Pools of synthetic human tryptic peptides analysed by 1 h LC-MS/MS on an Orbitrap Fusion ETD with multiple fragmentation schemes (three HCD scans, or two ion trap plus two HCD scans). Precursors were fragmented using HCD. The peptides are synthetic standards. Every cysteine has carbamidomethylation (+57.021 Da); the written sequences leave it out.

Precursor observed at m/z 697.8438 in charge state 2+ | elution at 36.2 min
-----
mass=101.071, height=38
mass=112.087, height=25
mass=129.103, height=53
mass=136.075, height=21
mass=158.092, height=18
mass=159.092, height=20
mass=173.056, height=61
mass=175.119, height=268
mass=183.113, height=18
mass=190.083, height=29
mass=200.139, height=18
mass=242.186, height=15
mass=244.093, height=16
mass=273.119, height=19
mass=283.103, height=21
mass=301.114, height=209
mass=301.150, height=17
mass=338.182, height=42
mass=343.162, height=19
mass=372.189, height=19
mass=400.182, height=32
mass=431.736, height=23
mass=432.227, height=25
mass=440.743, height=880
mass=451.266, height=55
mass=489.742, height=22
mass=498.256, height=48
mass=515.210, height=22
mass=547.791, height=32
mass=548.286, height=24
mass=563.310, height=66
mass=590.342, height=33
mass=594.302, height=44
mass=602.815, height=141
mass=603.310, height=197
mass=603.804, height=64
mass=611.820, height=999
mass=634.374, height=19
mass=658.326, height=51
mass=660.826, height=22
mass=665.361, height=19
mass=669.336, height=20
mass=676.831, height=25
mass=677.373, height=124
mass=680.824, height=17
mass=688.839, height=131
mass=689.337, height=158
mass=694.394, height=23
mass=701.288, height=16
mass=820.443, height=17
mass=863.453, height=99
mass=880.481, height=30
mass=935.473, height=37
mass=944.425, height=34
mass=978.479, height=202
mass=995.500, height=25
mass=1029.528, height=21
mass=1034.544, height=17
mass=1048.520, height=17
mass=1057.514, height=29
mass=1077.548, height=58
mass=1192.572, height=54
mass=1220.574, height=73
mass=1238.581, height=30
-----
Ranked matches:
1) GDQVDWSRLYR | 0.99
PTMs: none
Calculated mass: 1393.6739 Da
Precursor mass error: -0.6 ppm
Matched intensity: 88%
Bonds covered: 9 of 10
Residues the ladder does not order: S7-R8
Fragment assignments: {"immonium Q": 101.071, "immonium R-NH3": 112.087, "immonium Y": 136.075, "y1-NH3": 158.092, "immonium W": 159.092, "b2": 173.056, "y1": 175.119, "int. DQ": 244.093, "a3": 273.119, "b3-H2O": 283.103, "b3": 301.114, "y2": 338.182, "int. DQV": 343.162, "a4": 372.189, "b4": 400.182, "y6-H2O++": 431.736, "y6-NH3++": 432.227, "y6++": 440.743, "y3": 451.266, "y7-NH3++": 489.742, "y7++": 498.256, "b5": 515.210, "y8++": 547.791, "y4-NH3": 590.342, "y9-H2O++": 602.815, "y9-NH3++": 603.310, "y9++": 611.820, "y10-NH3++": 660.826, "y10++": 669.336, "y5-NH3": 677.373, "p-H2O++": 688.839, "p-NH3++": 689.337, "y5": 694.394, "b6": 701.288, "y6-NH3": 863.453, "y6": 880.481, "b8": 944.425, "y7-NH3": 978.479, "y7": 995.500, "b9": 1057.514, "y8-NH3": 1077.548, "a10": 1192.572, "b10": 1220.574}